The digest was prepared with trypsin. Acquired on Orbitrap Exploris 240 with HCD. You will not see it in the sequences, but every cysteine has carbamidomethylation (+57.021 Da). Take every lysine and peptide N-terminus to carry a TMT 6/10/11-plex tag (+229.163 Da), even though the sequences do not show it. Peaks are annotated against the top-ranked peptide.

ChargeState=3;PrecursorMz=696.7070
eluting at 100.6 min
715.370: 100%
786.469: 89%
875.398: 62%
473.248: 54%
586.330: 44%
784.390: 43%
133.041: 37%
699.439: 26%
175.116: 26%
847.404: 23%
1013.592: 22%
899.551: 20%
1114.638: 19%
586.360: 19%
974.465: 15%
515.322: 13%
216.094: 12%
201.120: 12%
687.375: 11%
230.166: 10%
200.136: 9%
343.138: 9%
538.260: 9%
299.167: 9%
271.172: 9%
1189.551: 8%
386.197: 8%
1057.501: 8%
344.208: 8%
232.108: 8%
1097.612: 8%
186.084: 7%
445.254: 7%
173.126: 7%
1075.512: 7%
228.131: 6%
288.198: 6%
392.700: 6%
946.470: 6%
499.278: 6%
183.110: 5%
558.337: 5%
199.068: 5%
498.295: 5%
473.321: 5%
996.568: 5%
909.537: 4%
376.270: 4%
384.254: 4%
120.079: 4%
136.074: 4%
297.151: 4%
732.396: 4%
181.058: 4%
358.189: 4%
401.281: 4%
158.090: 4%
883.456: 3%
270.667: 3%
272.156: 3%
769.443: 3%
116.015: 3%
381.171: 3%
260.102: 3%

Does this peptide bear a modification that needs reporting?
No modifications to list.

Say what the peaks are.
175.116: y1 +R
288.198: y2 +I
401.281: y3 +I
515.322: y4 +N
586.360: y5 +A
699.439: y6 +L
786.469: y7 +S
899.551: y8 +I
1013.592: y9 +N
1114.638: y10 +T
687.375: y12(2+) +CV
344.208: b1 +N
473.248: b2 +E
586.330: b3 +L
715.370: b4 +E
875.398: b5 +C
974.465: b6 +V
1075.512: b7 +T
1189.551: b8 +N
158.090: y1-17
271.172: y2-17
384.254: y3-17
498.295: y4-17
769.443: y7-17
996.568: y9-17
1097.612: y10-17
1057.501: b7-18
445.254: a2
558.337: a3
847.404: a5
946.470: a6
173.126: internal VT-28
183.110: internal VT-18
186.084: internal AN
200.136: internal NI-28
201.120: internal VT
216.094: internal TN
228.131: internal NI
232.108: internal CV-28
260.102: internal CV
272.156: internal SLA
299.167: internal LAN
386.197: internal SLAN
133.041: Imm-C(cam)
230.166: intact tag

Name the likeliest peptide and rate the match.
NELECVTNISLANIIR
Certainty: 99%

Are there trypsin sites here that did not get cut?
It has none.